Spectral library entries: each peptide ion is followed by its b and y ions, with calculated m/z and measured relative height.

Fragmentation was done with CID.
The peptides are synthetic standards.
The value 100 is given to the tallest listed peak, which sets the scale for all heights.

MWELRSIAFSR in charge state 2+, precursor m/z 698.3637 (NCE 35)
x 262.151; intensity 3; ann y2
x 318.127; intensity 11; ann b2
x 409.219; intensity 7; ann y3
x 418.741; intensity 2; ann y7(2+)
x 447.170; intensity 10; ann b3
x 475.283; intensity 100; ann y8(2+)
x 480.257; intensity 15; ann y4
x 494.258; intensity 1; ann b8(2+)
x 539.804; intensity 4; ann y9(2+)
x 560.254; intensity 3; ann b4
x 593.341; intensity 9; ann y5
x 632.844; intensity 7; ann y10(2+)
x 680.373; intensity 52; ann y6
x 716.355; intensity 11; ann b5
x 803.387; intensity 5; ann b6
x 916.471; intensity 12; ann b7
x 949.558; intensity 1; ann y8
x 987.508; intensity 18; ann b8
x 1134.576; intensity 15; ann b9
x 1221.609; intensity 17; ann b10

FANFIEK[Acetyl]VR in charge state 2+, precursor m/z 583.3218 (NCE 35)
x 175.119; intensity 9; ann y1
x 219.113; intensity 11; ann b2
x 274.187; intensity 8; ann y2
x 333.156; intensity 17; ann b3
x 417.248; intensity 3; ann y6(2+)
x 444.293; intensity 22; ann y3
x 474.269; intensity 40; ann y7(2+)
x 480.224; intensity 35; ann b4
x 496.266; intensity 2; ann b8(2+)
x 509.788; intensity 5; ann y8(2+)
x 573.336; intensity 100; ann y4
x 593.308; intensity 9; ann b5
x 686.420; intensity 96; ann y5
x 722.351; intensity 7; ann b6
x 833.488; intensity 30; ann y6
x 892.456; intensity 9; ann b7
x 947.531; intensity 39; ann y7
x 991.525; intensity 19; ann b8
x 1018.568; intensity 4; ann y8

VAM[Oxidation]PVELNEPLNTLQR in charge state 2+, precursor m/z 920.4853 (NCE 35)
x 303.178; intensity 3; ann y2
x 318.148; intensity 8; ann b3
x 415.201; intensity 2; ann b4
x 416.262; intensity 5; ann y3
x 485.769; intensity 1; ann y8(2+)
x 514.269; intensity 14; ann b5
x 517.309; intensity 12; ann y4
x 542.791; intensity 2; ann y9(2+)
x 599.333; intensity 3; ann y10(2+)
x 631.352; intensity 16; ann y5
x 643.312; intensity 12; ann b6
x 663.854; intensity 2; ann y11(2+)
x 744.436; intensity 3; ann y6
x 756.396; intensity 21; ann b7
x 761.915; intensity 62; ann y13(2+)
x 835.433; intensity 46; ann y14(2+)
x 841.489; intensity 100; ann y7
x 870.439; intensity 16; ann b8
x 970.532; intensity 30; ann y8
x 999.482; intensity 52; ann b9
x 1084.575; intensity 60; ann y9
x 1197.659; intensity 39; ann y10
x 1209.618; intensity 12; ann b11
x 1323.661; intensity 8; ann b12
x 1326.701; intensity 42; ann y11
x 1424.709; intensity 5; ann b13
x 1425.770; intensity 3; ann y12
x 1522.822; intensity 83; ann y13
x 1537.793; intensity 5; ann b14
x 1665.852; intensity 7; ann b15

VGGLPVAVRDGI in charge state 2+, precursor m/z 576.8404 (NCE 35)
x 214.119; intensity 8; ann b3
x 327.203; intensity 14; ann b4
x 413.743; intensity 19; ann y8(2+)
x 424.255; intensity 1; ann b5
x 460.251; intensity 9; ann y4
x 470.285; intensity 2; ann y9(2+)
x 482.782; intensity 1; ann b10(2+)
x 498.795; intensity 2; ann y10(2+)
x 511.293; intensity 2; ann b11(2+)
x 523.324; intensity 4; ann b6
x 559.320; intensity 8; ann y5
x 594.361; intensity 3; ann b7
x 630.357; intensity 10; ann y6
x 693.429; intensity 5; ann b8
x 729.425; intensity 3; ann y7
x 826.478; intensity 100; ann y8
x 849.531; intensity 2; ann b9

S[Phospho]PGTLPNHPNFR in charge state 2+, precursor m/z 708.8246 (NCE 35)
x 423.128; intensity 2; ann b4
x 441.222; intensity 6; ann y7(2+)
x 497.764; intensity 4; ann y8(2+)
x 533.283; intensity 14; ann y4
x 536.212; intensity 1; ann b5
x 548.288; intensity 12; ann y9(2+)
x 576.799; intensity 87; ann y10(2+)
x 625.325; intensity 100; ann y11(2+)
x 670.342; intensity 3; ann y5
x 881.438; intensity 29; ann y7
x 884.366; intensity 4; ann b8
x 994.522; intensity 8; ann y8
x 1095.462; intensity 2; ann b10

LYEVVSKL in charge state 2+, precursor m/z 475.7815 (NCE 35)
x 260.197; intensity 7; ann y2
x 277.155; intensity 44; ann b2
x 347.229; intensity 18; ann y3
x 406.197; intensity 23; ann b3
x 410.234; intensity 46; ann b7(2+)
x 419.239; intensity 6; ann y7(2+)
x 446.297; intensity 30; ann y4
x 505.266; intensity 23; ann b4
x 545.366; intensity 31; ann y5
x 604.334; intensity 25; ann b5
x 674.408; intensity 100; ann y6
x 691.366; intensity 17; ann b6
x 819.461; intensity 56; ann b7
x 837.472; intensity 8; ann y7

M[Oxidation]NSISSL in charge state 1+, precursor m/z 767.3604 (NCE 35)
x 262.086; intensity 58; ann b2
x 306.166; intensity 9; ann y3
x 349.118; intensity 40; ann b3
x 419.250; intensity 5; ann y4
x 462.202; intensity 100; ann b4
x 506.282; intensity 15; ann y5
x 549.234; intensity 82; ann b5
x 620.325; intensity 3; ann y6
x 636.266; intensity 40; ann b6

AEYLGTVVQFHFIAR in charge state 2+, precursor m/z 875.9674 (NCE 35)
x 359.240; intensity 5; ann y3
x 364.150; intensity 10; ann b3
x 459.751; intensity 1; ann y7(2+)
x 477.234; intensity 2; ann b4
x 506.309; intensity 20; ann y4
x 509.285; intensity 3; ann y8(2+)
x 534.256; intensity 3; ann b5
x 558.819; intensity 2; ann y9(2+)
x 609.343; intensity 3; ann y10(2+)
x 635.304; intensity 3; ann b6
x 637.854; intensity 17; ann y11(2+)
x 643.367; intensity 32; ann y5
x 694.396; intensity 15; ann y12(2+)
x 734.372; intensity 6; ann b7
x 775.928; intensity 25; ann y13(2+)
x 788.912; intensity 1; ann b14(2+)
x 790.436; intensity 39; ann y6
x 833.440; intensity 4; ann b8
x 840.449; intensity 3; ann y14(2+)
x 918.494; intensity 56; ann y7
x 961.499; intensity 3; ann b9
x 1017.563; intensity 100; ann y8
x 1108.567; intensity 5; ann b10
x 1116.631; intensity 33; ann y9
x 1217.679; intensity 18; ann y10
x 1245.626; intensity 13; ann b11
x 1274.700; intensity 45; ann y11
x 1387.784; intensity 5; ann y12
x 1392.695; intensity 7; ann b12
x 1505.779; intensity 6; ann b13
x 1550.848; intensity 1; ann y13
x 1576.816; intensity 7; ann b14